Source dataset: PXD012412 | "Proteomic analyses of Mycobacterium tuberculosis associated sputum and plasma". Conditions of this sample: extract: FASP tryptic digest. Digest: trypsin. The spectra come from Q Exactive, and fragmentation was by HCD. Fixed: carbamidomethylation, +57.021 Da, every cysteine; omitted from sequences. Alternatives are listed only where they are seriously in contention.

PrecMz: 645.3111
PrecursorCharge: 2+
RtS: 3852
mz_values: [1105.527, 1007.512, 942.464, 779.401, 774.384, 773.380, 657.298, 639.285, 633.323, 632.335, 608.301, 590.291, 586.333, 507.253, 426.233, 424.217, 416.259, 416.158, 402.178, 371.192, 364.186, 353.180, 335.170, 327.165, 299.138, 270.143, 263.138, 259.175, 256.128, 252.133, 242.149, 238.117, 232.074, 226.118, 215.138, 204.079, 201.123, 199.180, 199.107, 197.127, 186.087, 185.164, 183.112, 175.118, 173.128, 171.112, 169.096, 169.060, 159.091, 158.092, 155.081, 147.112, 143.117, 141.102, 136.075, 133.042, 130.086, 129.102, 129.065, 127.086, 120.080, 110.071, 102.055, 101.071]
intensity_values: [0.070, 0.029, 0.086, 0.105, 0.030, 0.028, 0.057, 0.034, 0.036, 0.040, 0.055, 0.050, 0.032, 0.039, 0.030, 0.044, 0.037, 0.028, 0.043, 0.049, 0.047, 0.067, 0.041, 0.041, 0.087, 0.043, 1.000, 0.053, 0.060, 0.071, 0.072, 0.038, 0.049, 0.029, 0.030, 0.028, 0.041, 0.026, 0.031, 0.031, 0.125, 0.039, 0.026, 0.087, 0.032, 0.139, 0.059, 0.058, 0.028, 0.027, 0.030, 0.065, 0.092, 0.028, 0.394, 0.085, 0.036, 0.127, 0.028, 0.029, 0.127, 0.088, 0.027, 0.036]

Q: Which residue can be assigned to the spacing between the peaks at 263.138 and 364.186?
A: That is a gap of 101.048, so it matches threonine (T) (residue mass 101.048).

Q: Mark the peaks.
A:
y2 +PF 263.138
y3 +T 364.186
y6 +PAT 633.323
b2 +AV 171.112
b3 +A 242.149
b4 +C 402.178
b7 +PGT 657.298
y8-H2O 773.380
b7-H2O 639.285
a2 143.117
int(PGT-H2O) 238.117
int(TPA-H2O) 252.133
int(PGT) 256.128
int(TPA) 270.143
int(GTPA) 327.165
int(PGTP) 353.180
int(TPAT) 371.192
int(CPGT) 416.158
int(PGTPA) 424.217
imm. F 120.080
imm. C(cam) 133.042

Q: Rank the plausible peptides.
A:
  AVACPGTPATTPF [confident]

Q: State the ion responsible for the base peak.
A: Identity of m/z 263.138: y2 - the last 2 residues (PF), charge 1+.

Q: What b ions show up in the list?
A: b2, b3, b4 and b7.